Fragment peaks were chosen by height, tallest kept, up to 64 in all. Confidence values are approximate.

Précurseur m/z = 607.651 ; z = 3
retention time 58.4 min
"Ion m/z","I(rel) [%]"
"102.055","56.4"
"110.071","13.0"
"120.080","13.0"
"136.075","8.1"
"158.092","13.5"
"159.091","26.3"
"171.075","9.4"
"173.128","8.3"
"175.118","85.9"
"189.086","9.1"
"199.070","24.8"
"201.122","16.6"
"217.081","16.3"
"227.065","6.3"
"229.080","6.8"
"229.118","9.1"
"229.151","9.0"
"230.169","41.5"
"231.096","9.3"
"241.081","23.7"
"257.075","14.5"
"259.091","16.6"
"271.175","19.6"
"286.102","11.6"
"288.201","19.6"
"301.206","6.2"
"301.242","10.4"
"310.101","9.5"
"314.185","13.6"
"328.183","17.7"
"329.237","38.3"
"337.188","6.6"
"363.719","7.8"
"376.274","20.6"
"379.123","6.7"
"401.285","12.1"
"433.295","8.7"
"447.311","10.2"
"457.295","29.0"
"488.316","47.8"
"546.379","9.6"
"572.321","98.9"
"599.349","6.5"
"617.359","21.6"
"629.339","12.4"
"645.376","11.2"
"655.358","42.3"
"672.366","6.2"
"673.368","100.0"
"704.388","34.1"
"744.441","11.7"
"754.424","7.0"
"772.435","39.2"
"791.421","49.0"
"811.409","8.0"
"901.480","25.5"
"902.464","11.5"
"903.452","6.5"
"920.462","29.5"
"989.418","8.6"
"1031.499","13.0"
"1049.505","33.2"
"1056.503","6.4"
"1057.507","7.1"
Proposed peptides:
#1 [+229.1629]-VQDTVEESSESILR | 99%
Modifications: a TMT 6/10/11-plex tag on the N-terminus; Chemical formula: C73[13C]4H130N19[15N]O30; Intensity explained: 77%; Bond coverage: 13 of 13; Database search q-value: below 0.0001; Protein match: Tyrosine-protein phosphatase non-receptor type 2 (Ptpn2, Q06180); Precursor neutral mass: 1819.931 Da; Order not shown by the fragments: none
Ion assignments: [(175.118, "y1"), (288.201, "y2"), (401.285, "y3"), (488.316, "y4"), (617.359, "y5"), (704.388, "y6"), (791.421, "y7"), (920.462, "y8"), (1049.505, "y9"), (329.237, "b1"), (457.295, "b2"), (572.321, "b3"), (673.368, "b4"), (772.435, "b5"), (901.480, "b6"), (158.092, "y1-NH3"), (271.175, "y2-NH3"), (599.349, "y5-H2O"), (1031.499, "y9-H2O"), (655.358, "b4-H2O"), (754.424, "b5-H2O"), (301.242, "a1"), (645.376, "a4"), (744.441, "a5"), (173.128, "internal TV-CO"), (189.086, "internal DT-CO"), (199.070, "internal DT-H2O"), (201.122, "internal TV"), (217.081, "internal DT"), (229.118, "internal VE"), (231.096, "internal EE-CO"), (241.081, "internal EE-H2O"), (259.091, "internal EE"), (102.055, "imm(E)"), (230.169, "whole tag")]

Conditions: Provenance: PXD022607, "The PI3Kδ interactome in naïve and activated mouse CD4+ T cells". The biological material was derived from Mus musculus. Sample conditions: material: CD4+ T cell blasts; extract: streptavidin affinity purification; mixed: p110δ-AviTag vs control pull-down, unstimulated vs TCR-stimulated. Digestion of the proteins employed trypsin. These are HCD spectra acquired on Q Exactive Plus.